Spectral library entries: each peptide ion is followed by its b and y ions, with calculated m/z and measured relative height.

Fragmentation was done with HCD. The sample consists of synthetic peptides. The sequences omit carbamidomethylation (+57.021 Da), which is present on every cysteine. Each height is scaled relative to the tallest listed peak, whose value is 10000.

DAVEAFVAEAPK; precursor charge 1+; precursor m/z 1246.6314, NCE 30
• 147.113:355 y1
• 187.071:508 b2
• 244.166:3743 y2
• 286.140:1783 b3
• 315.203:2800 y3
• 415.182:2517 b4
• 444.245:2378 y4
• 486.219:8052 b5
• 515.282:4346 y5
• 614.351:2124 y6
• 633.288:10000 b6
• 732.356:4990 b7
• 761.419:1143 y7
• 803.393:3398 b8
• 832.456:970 y8
• 932.436:1858 b9
• 961.499:385 y9
• 1003.473:828 b10
• 1060.567:111 y10
• 1131.604:358 y11

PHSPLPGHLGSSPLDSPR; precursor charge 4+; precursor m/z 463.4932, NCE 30
• 175.119:687 y1
• 235.119:3660 b2
• 272.172:1018 y2
• 322.151:669 b3
• 342.687:1120 y6++
• 359.204:4109 y3
• 412.214:591 b8++
• 419.204:247 b4
• 468.756:573 b9++
• 474.231:10000 y4
• 497.267:739 b10++
• 527.267:193 b16+++
• 532.288:1276 b5
• 540.783:939 b11++
• 584.299:5493 b12++
• 585.304:775 y17+++
• 587.315:1915 y5
• 629.341:127 b6
• 660.339:233 y13++
• 684.367:406 y6
• 915.453:620 y9

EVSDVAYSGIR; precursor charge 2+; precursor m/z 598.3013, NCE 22
• 175.119:425 y1
• 229.118:2720 b2
• 288.203:178 y2
• 316.150:295 b3
• 345.224:978 y3
• 383.216:178 y7++
• 431.177:1187 b4
• 432.257:2759 y4
• 440.730:66 y8++
• 484.246:2207 y9++
• 530.246:1126 b5
• 533.780:143 y10++
• 595.320:5439 y5
• 601.283:630 b6
• 666.357:10000 y6
• 764.346:166 b7
• 765.425:1660 y7
• 851.378:73 b8
• 880.452:1077 y8
• 967.484:5664 y9
• 1021.484:31 b10
• 1066.553:51 y10

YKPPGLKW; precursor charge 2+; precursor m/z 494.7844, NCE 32
• 205.097:621 y1
• 292.166:1221 b2
• 300.679:409 y5++
• 333.192:485 y2
• 349.205:2549 y6++
• 389.218:58 b3
• 413.253:144 y7++
• 446.276:109 y3
• 503.298:191 y4
• 600.350:1742 y5
• 656.377:74 b6
• 697.403:10000 y6
• 784.472:107 b7
• 825.498:122 y7

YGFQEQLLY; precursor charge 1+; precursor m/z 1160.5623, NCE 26
• 182.081:63 y1
• 221.092:141 b2
• 295.165:213 y2
• 368.160:822 b3
• 408.249:139 y3
• 496.219:2319 b4
• 536.308:994 y4
• 625.262:2966 b5
• 665.350:376 y5
• 753.320:4814 b6
• 793.409:396 y6
• 866.404:10000 b7
• 940.477:130 y7
• 979.488:6660 b8
• 997.499:66 y8

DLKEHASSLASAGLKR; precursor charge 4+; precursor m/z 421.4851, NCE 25
• 175.119:1599 y1
• 208.653:399 y3++
• 229.118:2089 b2
• 237.163:1753 y4++
• 272.682:1199 y5++
• 303.214:1225 y2
• 312.161:3674 b5++
• 316.198:1259 y6++
• 347.680:2673 b6++
• 351.716:2539 y7++
• 391.196:1147 b7++
• 399.895:1400 y12+++
• 408.259:1440 y8++
• 416.298:654 y3
• 434.712:997 b8++
• 442.909:1796 y13+++
• 451.775:4456 y9++
• 473.319:4512 y4
• 485.607:10000 y14+++
• 491.254:707 b9++
• 495.291:6675 y10++
• 523.302:1555 y15+++
• 526.772:1156 b10++
• 530.809:2974 y11++
• 544.357:1864 y5
• 570.288:1152 b11++
• 599.339:728 y12++
• 623.315:2234 b5
• 631.389:3269 y6
• 702.426:2004 y7

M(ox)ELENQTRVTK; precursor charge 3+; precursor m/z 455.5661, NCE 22
• 147.113:466 y1
• 248.160:135 y2
• 252.169:63 y4++
• 277.085:1558 b2
• 302.692:341 y5++
• 347.229:146 y3
• 366.722:406 y6++
• 390.169:683 b3
• 423.743:2139 y7++
• 488.265:5283 y8++
• 503.330:54 y4
• 509.735:177 b8++
• 519.212:115 b4
• 544.807:10000 y9++
• 559.269:270 b9++
• 604.378:195 y5
• 609.328:3083 y10++
• 732.436:99 y6
• 846.479:155 y7

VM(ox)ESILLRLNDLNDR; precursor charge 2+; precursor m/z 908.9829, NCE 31
• 175.119:6265 y1
• 247.111:475 b2
• 290.146:338 y2
• 376.154:300 b3
• 517.273:10000 y4
• 689.354:304 b6
• 721.410:5005 y12++
• 785.931:515 y13++
• 859.427:1311 y7
• 1300.693:2219 b11
• 1642.847:416 b14

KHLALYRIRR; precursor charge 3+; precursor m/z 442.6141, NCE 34
• 175.119:6982 y1
• 266.161:574 b2
• 379.245:290 b3
• 382.238:154 y5++
• 438.780:313 y6++
• 474.299:3242 y7++
• 530.841:10000 y8++
• 576.362:129 b9++
• 599.370:8340 y9++

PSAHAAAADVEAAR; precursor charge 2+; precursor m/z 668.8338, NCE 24
• 175.119:827 y1
• 185.092:305 b2
• 246.156:289 y2
• 256.129:788 b3
• 317.193:1357 y3
• 393.188:5596 b4
• 437.225:146 y9++
• 446.220:912 b10++
• 464.225:6934 b5
• 535.262:4341 b6
• 541.273:10000 y11++
• 545.304:3596 y5
• 576.791:5137 y12++
• 581.778:330 b13++
• 606.299:2969 b7
• 620.307:3989 y13++
• 660.331:7075 y6
• 677.337:1454 b8
• 731.368:3884 y7
• 792.363:2216 b9
• 802.405:5439 y8
• 873.442:9517 y9
• 891.432:396 b10
• 944.480:7554 y10
• 1020.474:834 b11
• 1081.538:1008 y11
• 1091.512:184 b12
• 1162.549:335 b13
• 1239.608:240 y13

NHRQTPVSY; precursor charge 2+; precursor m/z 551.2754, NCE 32
• 182.081:6655 y1
• 252.109:2266 b2
• 268.638:330 b4++
• 269.113:9912 y2
• 319.162:5923 b5++
• 367.688:4883 b6++
• 368.182:1146 y3
• 408.210:1772 b3
• 417.222:10000 b7++
• 460.738:4490 b8++
• 465.234:2830 y4
• 494.254:1044 y8++
• 536.269:1276 b4
• 566.282:330 y5
• 637.316:9600 b5
• 734.369:179 b6
• 833.438:7021 b7
• 850.442:2529 y7
• 920.470:1643 b8

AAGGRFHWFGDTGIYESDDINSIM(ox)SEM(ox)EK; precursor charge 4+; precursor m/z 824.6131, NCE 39
• 143.081:671 b2
• 147.113:1780 y1
• 200.103:488 b3
• 212.099:692 y3++
• 276.155:795 y2
• 349.180:565 b7++
• 413.226:1012 b5
• 423.191:1522 y3
• 442.220:1857 b8++
• 450.196:388 y7++
• 515.754:1438 b9++
• 544.265:526 b10++
• 552.233:665 y4
• 560.294:1024 b6
• 601.778:3345 b11++
• 618.285:358 b17+++
• 639.265:2452 y5
• 652.302:1638 b12++
• 680.813:10000 b13++
• 697.353:5371 b7
• 722.303:3269 y12++
• 737.355:2340 b14++
• 786.301:2507 y6
• 818.886:940 b15++
• 883.408:3486 b16++
• 883.432:3486 b8
• 986.417:611 y8
• 1030.501:1329 b9
• 1041.951:959 b19++
• 1087.522:885 b10
• 1202.549:1145 b11
• 1360.618:1024 b13
• 1473.702:525 b14

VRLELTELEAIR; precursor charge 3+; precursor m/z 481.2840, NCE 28
• 175.119:1603 y1
• 244.645:67 y4++
• 249.655:142 b4++
• 256.177:225 b2
• 288.203:1133 y2
• 301.187:1080 y5++
• 306.197:132 b5++
• 356.721:1035 b6++
• 359.240:5269 y3
• 365.708:26 y6++
• 369.261:144 b3
• 416.232:176 y7++
• 421.243:467 b7++
• 477.785:175 b8++
• 488.283:10000 y4
• 498.303:3142 b4
• 542.306:83 b9++
• 601.367:6758 y5
• 611.388:4060 b5
• 671.888:31 y11++
• 712.435:2573 b6
• 730.409:2937 y6
• 831.457:634 y7
• 841.478:7188 b7
• 944.541:24 y8
• 954.562:754 b8
• 1083.604:86 b9
• 1154.642:24 b10

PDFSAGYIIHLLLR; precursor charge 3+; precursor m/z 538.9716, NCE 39
• 175.119:4290 y1
• 213.087:6680 b2
• 288.203:927 y2
• 326.219:3896 y5++
• 360.155:981 b3
• 401.287:3135 y3
• 514.371:5640 y4
• 520.834:770 y8++
• 549.345:1064 y9++
• 575.246:674 b6
• 651.430:10000 y5
• 764.514:8345 y6
• 877.598:5352 y7
• 1040.661:881 y8
• 1097.683:2981 y9
• 1168.720:1350 y10
• 1255.752:1343 y11